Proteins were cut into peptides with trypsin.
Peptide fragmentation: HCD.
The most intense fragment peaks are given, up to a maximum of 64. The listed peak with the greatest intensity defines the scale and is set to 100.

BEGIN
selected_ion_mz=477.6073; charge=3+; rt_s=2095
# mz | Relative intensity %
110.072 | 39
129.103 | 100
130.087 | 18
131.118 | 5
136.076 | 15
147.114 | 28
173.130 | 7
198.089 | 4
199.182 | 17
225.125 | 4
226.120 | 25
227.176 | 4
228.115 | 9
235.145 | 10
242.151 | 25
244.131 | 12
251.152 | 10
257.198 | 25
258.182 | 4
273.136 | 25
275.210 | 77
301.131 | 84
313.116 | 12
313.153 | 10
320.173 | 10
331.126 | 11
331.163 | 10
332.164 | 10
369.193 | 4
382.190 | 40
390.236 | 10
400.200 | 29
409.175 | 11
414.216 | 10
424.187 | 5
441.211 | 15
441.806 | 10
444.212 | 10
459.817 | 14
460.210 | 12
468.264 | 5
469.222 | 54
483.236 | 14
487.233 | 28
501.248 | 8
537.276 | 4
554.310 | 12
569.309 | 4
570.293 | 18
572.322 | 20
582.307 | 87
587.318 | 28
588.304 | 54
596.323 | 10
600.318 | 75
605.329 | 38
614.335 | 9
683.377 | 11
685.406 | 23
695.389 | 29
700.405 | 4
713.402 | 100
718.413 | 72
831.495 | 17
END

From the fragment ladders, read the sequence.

Taking the precursor at m/z 477.6073 with its charge of 3+, we get a neutral mass of 1429.800 Da.

In the y series, reading runs from the C-terminus and begins at water plus a proton (19.018):
y1 147.114: +128.096 = K
y2 275.210: +128.096 = K
y3 390.236: +115.026 = D
y5 605.329: +215.093 = perhaps N + T, or Q + S (order unknown)
y6 718.413: +113.084 = L/I
y7 831.495: +113.082 = L/I
From the final y ion to the whole peptide (MH+): 599.31 = a gap of unknown composition

The b-ion series, read from the N-terminus, with a start of 1.007 (one proton):
b2 301.131: +300.124 = perhaps H + Y, or N + W (order unknown)
b3 400.200: +99.069 = V
b4 487.233: +87.033 = S
b5 600.318: +113.085 = L/I
b6 713.402: +113.084 = L/I

Sequence with mass gaps: {300.124}VSLLL{215.093}DKK. Leu and Ile weigh the same, so both are written L.

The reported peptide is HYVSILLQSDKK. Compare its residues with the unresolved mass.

HY weighs 300.122, for the gap of 300.124.
QS weighs 215.091, for the gap of 215.093.
Total: 1429.793 Da calculated, 1429.800 Da from the precursor.

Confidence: 99%
Peak assignments:
110.072 → immonium H
129.103 → y1-H2O
130.087 → y1-NH3
136.076 → immonium Y
147.114 → y1
199.182 → int(IL-CO)
227.176 → int(IL)
242.151 → int(LQ)
244.131 → int(DK)
257.198 → y2-H2O
258.182 → y2-NH3
273.136 → a2
275.210 → y2
301.131 → b2
313.116 → int(QSD-H2O)
313.153 → int(SDK-H2O)
331.126 → int(QSD)
331.163 → int(SDK)
382.190 → b3-H2O
390.236 → y3
400.200 → b3
444.212 → int(LQSD)
469.222 → b4-H2O
487.233 → b4
570.293 → b10-NH3++
572.322 → a5
582.307 → b5-H2O
587.318 → y5-H2O
588.304 → y5-NH3
600.318 → b5
605.329 → y5
685.406 → a6
695.389 → b6-H2O
700.405 → y6-H2O
713.402 → b6
718.413 → y6
831.495 → y7